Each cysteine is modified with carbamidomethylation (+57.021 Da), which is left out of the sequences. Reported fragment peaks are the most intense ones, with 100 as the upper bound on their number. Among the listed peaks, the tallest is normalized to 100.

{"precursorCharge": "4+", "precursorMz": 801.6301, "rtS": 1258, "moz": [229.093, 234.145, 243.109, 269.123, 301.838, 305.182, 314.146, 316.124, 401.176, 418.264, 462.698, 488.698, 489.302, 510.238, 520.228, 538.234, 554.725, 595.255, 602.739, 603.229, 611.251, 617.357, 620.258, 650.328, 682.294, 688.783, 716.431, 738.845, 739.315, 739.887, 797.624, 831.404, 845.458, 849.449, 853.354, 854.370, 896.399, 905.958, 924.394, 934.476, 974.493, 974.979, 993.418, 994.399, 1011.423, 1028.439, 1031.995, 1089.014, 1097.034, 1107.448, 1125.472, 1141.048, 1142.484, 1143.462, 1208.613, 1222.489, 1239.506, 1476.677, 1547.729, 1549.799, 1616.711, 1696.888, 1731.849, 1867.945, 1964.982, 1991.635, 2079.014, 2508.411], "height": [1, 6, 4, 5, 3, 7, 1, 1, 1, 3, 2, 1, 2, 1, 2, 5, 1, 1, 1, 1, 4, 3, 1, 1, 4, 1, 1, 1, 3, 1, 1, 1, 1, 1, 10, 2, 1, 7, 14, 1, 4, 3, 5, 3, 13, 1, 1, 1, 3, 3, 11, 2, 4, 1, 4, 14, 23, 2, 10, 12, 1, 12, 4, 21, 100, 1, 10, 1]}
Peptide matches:
1. GGQASHGSGNASNNPGNFANRPHEEVQAIASK (prob. 99%)
Calculated monoisotopic mass: 3202.4889 Da; Mass error: +0.8 ppm; Backbone bonds with an ion: 25 of 31; Taxon: Sordaria macrospora; Observed mass: 3202.491 Da; Order not fixed by the main ion series: G1-Q3, N20-R21, P22-E24, S31-K32
Ion assignments:
229.093 internal-NN
234.145 y2
243.109 b3
269.123 internal-NPG
305.182 y3
314.146 b4
316.124 internal-SNN
401.176 b5
418.264 y4
462.698 b11^2
489.302 y5
510.238 a6
520.228 b6-18
538.234 b6
554.725 b13-17^2
595.255 b7
611.251 b14-18^2
617.357 y6
620.258 b14^2
682.294 b8
688.783 b16-17^2
716.431 y7
739.315 b9
739.887 y13^2
845.458 y8
853.354 b10
854.370 b19-18^2
896.399 a11
905.958 y16^2
924.394 b11
934.476 y17^2
974.493 y18-17^2
993.418 b12-18
994.399 b12-17
1011.423 b12
1097.034 y20^2
1107.448 b13-18
1125.472 b13
1208.613 y11
1222.489 b14-17
1239.506 b14
1476.677 b30-18^2
1549.799 y14
1696.888 y15
1867.945 y17
1964.982 y18
2079.014 y19

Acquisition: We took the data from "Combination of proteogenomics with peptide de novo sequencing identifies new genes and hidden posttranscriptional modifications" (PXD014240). Origin (species): Sordaria macrospora. Conditions of this sample: strain: R19027 (wild type); genotype: wild type; genome: PRJNA391581; material: mycelium; time: 7 days; medium: BMM liquid medium; method: trypsin digestion, pH 8. Cleaved with trypsin.